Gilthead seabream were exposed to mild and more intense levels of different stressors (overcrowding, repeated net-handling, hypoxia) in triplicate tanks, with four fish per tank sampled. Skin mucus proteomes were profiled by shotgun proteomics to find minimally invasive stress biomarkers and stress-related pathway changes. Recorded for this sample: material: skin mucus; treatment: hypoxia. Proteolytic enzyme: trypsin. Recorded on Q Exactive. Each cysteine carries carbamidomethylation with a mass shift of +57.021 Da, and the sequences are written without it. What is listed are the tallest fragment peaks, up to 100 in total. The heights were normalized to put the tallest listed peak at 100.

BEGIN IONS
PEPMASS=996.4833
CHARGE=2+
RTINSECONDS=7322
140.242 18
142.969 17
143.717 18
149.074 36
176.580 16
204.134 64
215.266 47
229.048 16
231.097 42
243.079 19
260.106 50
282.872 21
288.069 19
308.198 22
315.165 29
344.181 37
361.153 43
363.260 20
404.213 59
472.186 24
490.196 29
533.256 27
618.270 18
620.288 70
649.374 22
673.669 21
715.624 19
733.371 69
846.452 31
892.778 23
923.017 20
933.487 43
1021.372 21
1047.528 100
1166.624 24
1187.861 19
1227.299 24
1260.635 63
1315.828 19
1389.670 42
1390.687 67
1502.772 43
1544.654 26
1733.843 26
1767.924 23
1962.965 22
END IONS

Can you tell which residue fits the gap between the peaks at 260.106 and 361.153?
That is a gap of 101.047, so it matches threonine (T) (residue mass 101.048).

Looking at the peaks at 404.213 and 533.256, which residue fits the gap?
A gap of 129.043 fits glutamate (E), residue mass 129.043.

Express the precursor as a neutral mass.
Neutral mass: 1990.952 Da; formula: (m/z − 1.00728) × 2.

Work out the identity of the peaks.
- 204.134: y2
- 404.213: y4
- 533.256: y5
- 620.288: y6
- 733.371: y7
- 846.452: y8
- 933.487: y9
- 1047.528: y10
- 1260.635: y12
- 1502.772: y14
- 260.106: b2
- 361.153: b3
- 490.196: b4
- 315.165: y3-18
- 243.079: b2-17
- 472.186: b4-18
- 231.097: TE internal
- 344.181: TEL internal

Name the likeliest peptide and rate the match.
#1 MQTELENVNSLLSEAEGK 99%